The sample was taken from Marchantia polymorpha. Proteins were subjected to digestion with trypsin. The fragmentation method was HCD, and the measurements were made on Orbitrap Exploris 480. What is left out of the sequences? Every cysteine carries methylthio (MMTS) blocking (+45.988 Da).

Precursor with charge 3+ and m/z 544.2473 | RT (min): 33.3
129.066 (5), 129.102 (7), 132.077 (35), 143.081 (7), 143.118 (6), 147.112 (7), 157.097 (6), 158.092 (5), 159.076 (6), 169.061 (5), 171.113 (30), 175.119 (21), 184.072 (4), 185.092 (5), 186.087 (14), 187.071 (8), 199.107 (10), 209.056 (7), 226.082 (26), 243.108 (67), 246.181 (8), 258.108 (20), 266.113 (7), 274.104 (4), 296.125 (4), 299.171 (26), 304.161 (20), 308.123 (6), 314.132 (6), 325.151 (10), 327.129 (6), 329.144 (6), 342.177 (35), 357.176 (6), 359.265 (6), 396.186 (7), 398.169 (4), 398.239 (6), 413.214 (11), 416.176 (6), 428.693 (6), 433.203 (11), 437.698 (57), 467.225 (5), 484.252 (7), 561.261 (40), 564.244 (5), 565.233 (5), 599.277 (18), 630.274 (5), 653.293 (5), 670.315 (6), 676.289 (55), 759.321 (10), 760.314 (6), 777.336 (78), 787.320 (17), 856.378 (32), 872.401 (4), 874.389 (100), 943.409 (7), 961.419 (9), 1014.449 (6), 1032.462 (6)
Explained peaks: y1 +R = 175.119; y2 +E = 304.161; y3 +E = 433.203; y4 +Q = 561.261; y5 +D = 676.289; y6 +T = 777.336; y7 +P = 874.389; y7^2 = 437.698; y8 +S = 961.419; y9 +A = 1032.462; b2 +NQ = 243.108; b3 +V = 342.177; b4 +A = 413.214; b5 +A = 484.252; b6 +D = 599.277; b7 +A = 670.315; y1-NH3 = 158.092; y3-NH3 = 416.176; y6-H2O = 759.321; y6-NH3 = 760.314; y7-H2O = 856.378; y7-H2O^2 = 428.693; y8-H2O = 943.409; y9-H2O = 1014.449; b2-NH3 = 226.082; b3-NH3 = 325.151; b4-NH3 = 396.186; b5-NH3 = 467.225; b7-NH3 = 653.293; int AA = 143.081; int VA-CO = 143.118; int SP-CO = 157.097; int AS = 159.076; int VA = 171.113; int SP = 185.092; int AD = 187.071; int PT = 199.107; int QE = 258.108; int DAS = 274.104; int PTD-H2O = 296.125; int QVA = 299.171; int PTD = 314.132; int AADA = 329.144; int VAAD = 357.176
Proposed sequence: NQVAADASPTDQEER (confidence 99%)
Formula: C64H103N21O29
Calculated monoisotopic mass: 1629.7231 Da
Mass error: -1.8 ppm
Share of listed intensity explained: 83%
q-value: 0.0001
Protein match: Uncharacterized protein (AXG93_4360s1130, A0A176W1C0)